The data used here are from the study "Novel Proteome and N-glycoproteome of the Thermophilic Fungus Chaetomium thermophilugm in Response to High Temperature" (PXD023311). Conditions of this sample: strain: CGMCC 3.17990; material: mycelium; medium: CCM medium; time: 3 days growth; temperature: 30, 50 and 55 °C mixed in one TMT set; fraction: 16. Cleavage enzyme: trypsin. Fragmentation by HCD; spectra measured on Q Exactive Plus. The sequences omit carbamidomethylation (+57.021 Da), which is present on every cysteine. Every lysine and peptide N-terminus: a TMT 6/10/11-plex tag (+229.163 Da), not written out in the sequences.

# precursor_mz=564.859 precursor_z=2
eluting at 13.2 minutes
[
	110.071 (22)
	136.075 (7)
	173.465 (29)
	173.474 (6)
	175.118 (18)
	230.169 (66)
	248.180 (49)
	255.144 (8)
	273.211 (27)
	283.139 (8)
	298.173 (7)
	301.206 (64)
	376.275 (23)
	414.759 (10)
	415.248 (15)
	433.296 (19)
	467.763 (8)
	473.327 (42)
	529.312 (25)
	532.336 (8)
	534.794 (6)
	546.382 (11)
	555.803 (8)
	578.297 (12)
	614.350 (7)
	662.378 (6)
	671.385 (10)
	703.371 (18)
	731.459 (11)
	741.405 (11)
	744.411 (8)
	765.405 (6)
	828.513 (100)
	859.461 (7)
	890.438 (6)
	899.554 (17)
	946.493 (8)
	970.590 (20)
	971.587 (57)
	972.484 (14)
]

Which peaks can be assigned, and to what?
376.275	y1 +K
433.296	y2 +G
546.382	y3 +L
731.459	y5 +GQ
828.513	y6 +P
414.759	y6++
301.206	b1 +A
273.211	a1
283.139	internal-PGQ
230.169	intact tag

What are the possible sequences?
APGQLGK
Assignment confidence: almost certain, 98%

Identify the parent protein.
Uncharacterized protein (CTHT_0044550, G0S949, Chaetomium thermophilum), residues 361 to 367.

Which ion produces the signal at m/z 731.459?
The m/z 731.459 peak is y5, meaning the last 5 residues (GQLGK), charge 1+.

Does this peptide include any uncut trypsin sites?
There are none.